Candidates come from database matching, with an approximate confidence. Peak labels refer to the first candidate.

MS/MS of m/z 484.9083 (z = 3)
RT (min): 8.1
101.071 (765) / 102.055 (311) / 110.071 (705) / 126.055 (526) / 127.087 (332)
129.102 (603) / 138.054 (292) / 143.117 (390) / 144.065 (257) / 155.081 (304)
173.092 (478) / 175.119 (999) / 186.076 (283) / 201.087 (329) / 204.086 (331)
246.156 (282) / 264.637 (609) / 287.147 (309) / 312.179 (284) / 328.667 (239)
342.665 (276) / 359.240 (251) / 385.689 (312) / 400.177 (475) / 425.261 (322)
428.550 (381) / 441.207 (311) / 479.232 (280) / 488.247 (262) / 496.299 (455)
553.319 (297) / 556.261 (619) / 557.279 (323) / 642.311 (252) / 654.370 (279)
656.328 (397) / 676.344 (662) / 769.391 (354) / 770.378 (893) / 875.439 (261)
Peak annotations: imm Q at 101.071; imm H at 110.071; y1 at 175.119; y2 at 312.179; b5^2 at 342.665; b6^2 at 400.177; y3 at 425.261; parent-NH3^3 at 479.232; y4 at 553.319; b4 at 556.261; y5 at 654.370; y6 at 769.391
Peptide call: DRFHQDTQLHR
Match probability: 0.99
Competing matches: none found
Modifications: none; Formula: C61H93N23O19; Monoisotopic mass: 1451.7018 Da; Precursor mass error: +0.9 ppm; Measured neutral mass: 1451.703 Da

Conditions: Proteins were proteolysed with trypsin. Acquisition was done on Orbitrap Exploris 480.